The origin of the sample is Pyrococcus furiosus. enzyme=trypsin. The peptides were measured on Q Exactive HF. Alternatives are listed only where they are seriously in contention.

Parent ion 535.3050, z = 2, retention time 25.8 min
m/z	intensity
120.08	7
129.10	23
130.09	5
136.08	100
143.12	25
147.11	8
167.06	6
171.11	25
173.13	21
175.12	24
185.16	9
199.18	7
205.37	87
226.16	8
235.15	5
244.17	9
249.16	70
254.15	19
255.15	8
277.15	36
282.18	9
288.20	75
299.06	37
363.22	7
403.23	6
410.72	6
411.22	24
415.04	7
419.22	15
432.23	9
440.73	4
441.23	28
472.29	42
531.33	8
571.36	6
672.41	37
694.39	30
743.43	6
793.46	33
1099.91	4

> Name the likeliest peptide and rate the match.
1) YLVYKDLR, 99%

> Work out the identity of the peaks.
175.12 -> y1; 288.20 -> y2; 403.23 -> y3; 531.33 -> y4; 694.39 -> y5; 793.46 -> y6; 277.15 -> b2; 249.16 -> a2; 136.08 -> immonium Y

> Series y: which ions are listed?
y1, y2, y3, y4, y5 and y6.

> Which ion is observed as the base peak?
m/z 136.08 is assigned as immonium Y, that is, the immonium ion of tyrosine.

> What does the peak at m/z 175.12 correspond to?
For m/z 175.12, the assignment is y1: the last residue (R), charge 1+.